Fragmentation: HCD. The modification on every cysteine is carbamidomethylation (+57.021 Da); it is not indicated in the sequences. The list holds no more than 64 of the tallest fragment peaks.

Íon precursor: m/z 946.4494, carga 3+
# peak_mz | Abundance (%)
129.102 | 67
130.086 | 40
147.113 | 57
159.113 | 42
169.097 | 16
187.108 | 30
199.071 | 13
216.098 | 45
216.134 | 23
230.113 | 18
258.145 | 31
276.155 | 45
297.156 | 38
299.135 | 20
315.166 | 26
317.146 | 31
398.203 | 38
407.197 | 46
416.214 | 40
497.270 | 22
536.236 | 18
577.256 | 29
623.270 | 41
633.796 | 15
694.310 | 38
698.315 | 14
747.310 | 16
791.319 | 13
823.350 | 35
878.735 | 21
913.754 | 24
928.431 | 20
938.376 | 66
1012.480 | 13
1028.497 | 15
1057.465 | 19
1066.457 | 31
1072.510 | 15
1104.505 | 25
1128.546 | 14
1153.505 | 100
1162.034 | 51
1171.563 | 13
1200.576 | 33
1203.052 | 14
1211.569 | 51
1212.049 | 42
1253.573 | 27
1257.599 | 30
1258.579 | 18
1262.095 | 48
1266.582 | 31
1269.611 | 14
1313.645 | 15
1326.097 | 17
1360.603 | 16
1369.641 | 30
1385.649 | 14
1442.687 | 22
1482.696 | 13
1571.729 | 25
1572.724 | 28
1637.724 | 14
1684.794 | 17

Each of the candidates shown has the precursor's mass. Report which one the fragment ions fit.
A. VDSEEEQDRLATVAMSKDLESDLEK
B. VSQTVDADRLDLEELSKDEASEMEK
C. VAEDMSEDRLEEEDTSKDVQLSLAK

Candidate B.

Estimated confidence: confident, 99%
Peak annotations: y(1) at 147.113; y(2) at 276.155; y(3) at 407.197; y(4) at 536.236; y(5) at 623.270; y(6) at 694.310; y(7) at 823.350; y(8) at 938.376; y(9) at 1066.457; y(10) at 1153.505; y(10)²⁺ at 577.256; y(11) at 1266.582; y(11)²⁺ at 633.796; y(12)²⁺ at 698.315; y(19)²⁺ at 1104.505; y(20)²⁺ at 1162.034; y(21)²⁺ at 1211.569; y(22)²⁺ at 1262.095; y(23)²⁺ at 1326.097; y(24)²⁺ at 1369.641; b(2) at 187.108; b(3) at 315.166; b(4) at 416.214; b(11) at 1200.576; b(12) at 1313.645; b(13) at 1442.687; b(14) at 1571.729; b(19)²⁺ at 1072.510; y(1)-H2O at 129.102; y(1)-NH3 at 130.086; y(2)-H2O at 258.145; y(21)-NH3²⁺ at 1203.052; y(22)-NH3²⁺ at 1253.573; b(2)-H2O at 169.097; b(3)-H2O at 297.156; b(4)-H2O at 398.203; b(5)-H2O at 497.270; a(2) at 159.113; internal SQ at 216.098; internal SK at 216.134; internal QT at 230.113; internal SQT-H2O at 299.135; internal SQT at 317.146; b(14)+i at 1572.724